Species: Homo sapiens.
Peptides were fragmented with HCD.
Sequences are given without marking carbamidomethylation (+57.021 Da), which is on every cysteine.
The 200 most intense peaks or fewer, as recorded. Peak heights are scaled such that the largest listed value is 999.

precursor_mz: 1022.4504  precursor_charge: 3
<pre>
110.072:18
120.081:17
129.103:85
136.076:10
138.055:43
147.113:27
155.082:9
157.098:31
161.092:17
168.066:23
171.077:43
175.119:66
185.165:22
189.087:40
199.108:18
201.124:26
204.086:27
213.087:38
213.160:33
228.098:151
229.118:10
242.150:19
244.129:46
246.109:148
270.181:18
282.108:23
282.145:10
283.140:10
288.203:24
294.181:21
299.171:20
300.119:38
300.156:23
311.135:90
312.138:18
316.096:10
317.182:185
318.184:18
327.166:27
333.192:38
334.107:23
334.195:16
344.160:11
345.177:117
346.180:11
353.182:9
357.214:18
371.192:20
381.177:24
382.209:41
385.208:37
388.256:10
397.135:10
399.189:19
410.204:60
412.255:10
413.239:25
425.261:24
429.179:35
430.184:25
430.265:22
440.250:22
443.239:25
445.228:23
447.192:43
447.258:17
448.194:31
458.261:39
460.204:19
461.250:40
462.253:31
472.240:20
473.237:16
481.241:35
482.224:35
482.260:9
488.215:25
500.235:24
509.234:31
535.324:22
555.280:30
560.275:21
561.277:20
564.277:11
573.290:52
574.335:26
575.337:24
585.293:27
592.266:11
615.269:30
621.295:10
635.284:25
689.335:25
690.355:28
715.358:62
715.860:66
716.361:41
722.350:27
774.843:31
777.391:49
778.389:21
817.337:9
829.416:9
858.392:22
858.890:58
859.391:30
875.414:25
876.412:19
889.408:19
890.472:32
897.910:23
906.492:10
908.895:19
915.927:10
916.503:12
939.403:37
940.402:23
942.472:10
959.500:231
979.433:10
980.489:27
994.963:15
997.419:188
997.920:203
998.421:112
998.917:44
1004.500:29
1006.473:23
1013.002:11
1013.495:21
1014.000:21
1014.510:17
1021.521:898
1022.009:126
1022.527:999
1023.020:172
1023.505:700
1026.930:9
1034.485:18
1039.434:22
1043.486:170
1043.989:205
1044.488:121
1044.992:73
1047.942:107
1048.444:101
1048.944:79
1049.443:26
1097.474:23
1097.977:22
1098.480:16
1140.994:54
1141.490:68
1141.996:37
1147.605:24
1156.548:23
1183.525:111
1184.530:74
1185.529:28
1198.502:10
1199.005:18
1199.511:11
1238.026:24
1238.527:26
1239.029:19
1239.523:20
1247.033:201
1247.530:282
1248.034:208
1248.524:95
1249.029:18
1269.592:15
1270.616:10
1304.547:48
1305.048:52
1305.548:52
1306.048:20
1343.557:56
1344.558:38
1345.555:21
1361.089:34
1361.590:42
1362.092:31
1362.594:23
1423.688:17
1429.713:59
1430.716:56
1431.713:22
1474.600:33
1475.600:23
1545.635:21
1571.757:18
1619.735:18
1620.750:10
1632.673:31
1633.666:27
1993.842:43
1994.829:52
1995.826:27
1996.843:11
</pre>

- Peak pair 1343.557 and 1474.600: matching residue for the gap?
  A difference of 131.043 is observed; it matches methionine (M), residue mass 131.040.

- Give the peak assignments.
  175.119 y1; 288.203 y2; 425.261 y3; 585.293 y4; 722.350 y5; 939.403 y7; 1183.525 y9; 592.266 y9++; 1343.557 y10; 1474.600 y11; 1545.635 y12; 1632.673 y13; 1993.842 y16; 997.419 y16++; 1047.942 y17++; 1097.474 y18++; 1140.994 y19++; 1198.502 y20++; 1247.033 y21++; 1304.547 y22++; 1361.089 y23++; 189.087 b2; 246.109 b3; 345.177 b4; 458.261 b5; 573.290 b6; 1270.616 b13; 1039.434 y17-NH3++; 1238.026 y21-H2O++; 171.077 b2-H2O; 228.098 b3-H2O; 327.166 b4-H2O; 440.250 b5-H2O; 555.280 b6-H2O; 161.092 a2; 317.182 a4; 430.265 a5; 129.103 int GV-CO; 157.098 int GV; 185.165 int VL-CO; 199.108 int TP; 201.124 int VT; 213.087 int DP; 213.160 int VL; 229.118 int LD; 244.129 int SGV; 270.181 int GVL; 282.108 int PDS-H2O; 282.145 int TPT-H2O; 300.119 int PDS; 300.156 int TPT; 357.214 int SGVL; 385.208 int GVLD; 399.189 int PDSV; 500.235 int PDSVT; 110.072 imm. H; 120.081 imm. F; 136.076 imm. Y; 318.184 a4 isotope; 346.180 b4 isotope; 940.402 y7 isotope; 997.920 y16++ isotope; 998.421 y16++ 2nd isotope; 998.917 y16++ 3rd isotope; 1048.444 y17++ isotope; 1048.944 y17++ 2nd isotope; 1049.443 y17++ 3rd isotope; 1097.977 y18++ isotope; 1098.480 y18++ 2nd isotope; 1141.490 y19++ isotope; 1141.996 y19++ 2nd isotope; 1184.530 y9 isotope; 1185.529 y9 2nd isotope; 1199.005 y20++ isotope; 1199.511 y20++ 2nd isotope; 1238.527 y21-H2O++ isotope; 1239.029 y21-H2O++ 2nd isotope; 1239.523 y21-H2O++ 3rd isotope; 1247.530 y21++ isotope; 1248.034 y21++ 2nd isotope; 1305.048 y22++ isotope; 1305.548 y22++ 2nd isotope; 1306.048 y22++ 3rd isotope; 1344.558 y10 isotope; 1345.555 y10 2nd isotope; 1361.590 y23++ isotope; 1362.092 y23++ 2nd isotope; 1362.594 y23++ 3rd isotope; 1475.600 y11 isotope; 1633.666 y13 isotope; 1994.829 y16 isotope; 1995.826 y16 2nd isotope; 1996.843 y16 3rd isotope

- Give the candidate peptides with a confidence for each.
  TSGVLDPDSVTPTYSAMCPFGCHCHLR
Estimated probability: 99%

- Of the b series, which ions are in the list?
  b2, b3, b4, b5, b6 and b13.